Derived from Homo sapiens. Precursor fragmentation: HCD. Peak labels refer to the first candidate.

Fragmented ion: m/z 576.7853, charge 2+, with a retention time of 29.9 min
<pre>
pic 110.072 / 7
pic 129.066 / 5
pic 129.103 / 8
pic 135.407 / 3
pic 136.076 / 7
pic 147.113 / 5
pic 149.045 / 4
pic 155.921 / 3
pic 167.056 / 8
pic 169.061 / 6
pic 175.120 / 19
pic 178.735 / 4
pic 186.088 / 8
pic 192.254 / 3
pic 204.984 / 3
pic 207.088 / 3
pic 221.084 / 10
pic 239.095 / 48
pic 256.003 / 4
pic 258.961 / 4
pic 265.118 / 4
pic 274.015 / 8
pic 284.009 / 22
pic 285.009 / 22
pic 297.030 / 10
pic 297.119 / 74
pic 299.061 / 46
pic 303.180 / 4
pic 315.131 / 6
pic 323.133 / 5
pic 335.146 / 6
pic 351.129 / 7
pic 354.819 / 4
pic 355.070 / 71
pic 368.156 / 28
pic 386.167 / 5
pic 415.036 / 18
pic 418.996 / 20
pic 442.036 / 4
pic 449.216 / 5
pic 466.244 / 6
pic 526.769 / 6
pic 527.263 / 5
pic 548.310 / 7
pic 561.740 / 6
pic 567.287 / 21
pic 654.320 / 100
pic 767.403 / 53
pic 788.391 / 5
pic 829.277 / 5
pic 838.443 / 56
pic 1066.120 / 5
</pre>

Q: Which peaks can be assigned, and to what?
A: y1 at 175.120 | y2 at 303.180 | y3 at 466.244 | y4 at 567.287 | y5 at 654.320 | y6 at 767.403 | y7 at 838.443 | b3 at 315.131 | b4 at 386.167 | y3-NH3 at 449.216 | b2-H2O at 169.061 | b3-H2O at 297.119 | b4-H2O at 368.156 | internal-GQ at 186.088 | internal-TY at 265.118 | imm(Y) at 136.076

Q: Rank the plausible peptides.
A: {"EGQALSTYQR": 0.99}

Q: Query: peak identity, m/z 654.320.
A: The signal at m/z 654.320 is annotated y5: the last 5 residues (STYQR), charge 1+.

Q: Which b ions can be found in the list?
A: b3 and b4.

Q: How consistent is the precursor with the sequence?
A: The mass error is -0.9 ppm, as the calculated m/z is 576.7858.

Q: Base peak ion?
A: The ion y5 gives the peak at m/z 654.320; it corresponds to the last 5 residues (STYQR), charge 1+.